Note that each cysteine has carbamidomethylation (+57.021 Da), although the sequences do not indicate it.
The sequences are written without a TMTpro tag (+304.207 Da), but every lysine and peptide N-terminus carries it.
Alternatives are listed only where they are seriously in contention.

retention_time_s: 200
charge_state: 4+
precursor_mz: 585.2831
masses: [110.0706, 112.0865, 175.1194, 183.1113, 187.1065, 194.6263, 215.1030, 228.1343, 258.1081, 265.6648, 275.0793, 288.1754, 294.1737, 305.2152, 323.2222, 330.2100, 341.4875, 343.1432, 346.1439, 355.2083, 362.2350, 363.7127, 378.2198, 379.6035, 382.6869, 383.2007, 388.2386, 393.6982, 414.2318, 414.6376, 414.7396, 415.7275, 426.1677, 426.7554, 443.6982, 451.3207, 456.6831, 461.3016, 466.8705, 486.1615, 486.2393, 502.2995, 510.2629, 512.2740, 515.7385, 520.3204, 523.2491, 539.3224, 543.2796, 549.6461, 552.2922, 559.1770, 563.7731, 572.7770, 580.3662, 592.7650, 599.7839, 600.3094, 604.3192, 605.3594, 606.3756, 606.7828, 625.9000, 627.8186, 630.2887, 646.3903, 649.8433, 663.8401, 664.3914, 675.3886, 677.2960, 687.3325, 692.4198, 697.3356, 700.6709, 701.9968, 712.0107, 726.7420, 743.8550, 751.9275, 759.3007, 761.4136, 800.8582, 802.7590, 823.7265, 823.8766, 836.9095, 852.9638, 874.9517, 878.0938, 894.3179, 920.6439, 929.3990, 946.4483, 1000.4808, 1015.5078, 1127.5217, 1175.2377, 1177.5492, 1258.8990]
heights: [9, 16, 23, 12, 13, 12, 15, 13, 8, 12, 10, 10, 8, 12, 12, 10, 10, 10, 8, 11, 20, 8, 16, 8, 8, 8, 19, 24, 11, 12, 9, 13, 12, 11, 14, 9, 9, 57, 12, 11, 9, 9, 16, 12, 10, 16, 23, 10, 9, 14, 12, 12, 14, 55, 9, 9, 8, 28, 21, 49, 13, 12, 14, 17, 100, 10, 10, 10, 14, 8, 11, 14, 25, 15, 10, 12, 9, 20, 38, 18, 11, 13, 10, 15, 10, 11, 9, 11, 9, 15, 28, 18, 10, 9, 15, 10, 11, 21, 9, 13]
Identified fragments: 175.1194 y_1+, 388.2386 y_3+, 194.6263 y_3++, 393.6982 y_7++, 523.2491 y_9++, 572.7770 y_10++, 630.2887 y_11++, 743.8550 y_13++, 823.8766 y_14++, 362.2350 b_1+, 461.3016 b_2+, 605.3594 b_4+, 486.2393 y_4-NH3+, 929.3990 y_8-NH3+, 1127.5217 y_10-NH3+, 563.7731 y_10-H2O++, 1177.5492 b_9-NH3+, 112.0865 imm. R-NH3, 305.2152 cleaved tag
Call: GVSGSCNIDVVCPEGDGRR
Estimated confidence: firm
Mods: only the fixed ones | Calculated mass: 2337.1126 Da | Precursor error: -4.0 ppm | Explained intensity: 34% | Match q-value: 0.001 | Source protein: Protease 1 (P15636) | Organism: Achromobacter lyticus

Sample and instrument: The sample derives from Homo sapiens. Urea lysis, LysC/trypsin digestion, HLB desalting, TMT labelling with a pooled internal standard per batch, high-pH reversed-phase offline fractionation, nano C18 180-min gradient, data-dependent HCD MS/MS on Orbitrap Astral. The sample: run type: fraction series; material: spinal cord tissue; extract: high-pH reversed-phase peptide fraction; fraction: 55. The protease used was trypsin. Instrument: Orbitrap Astral (fragmentation by HCD).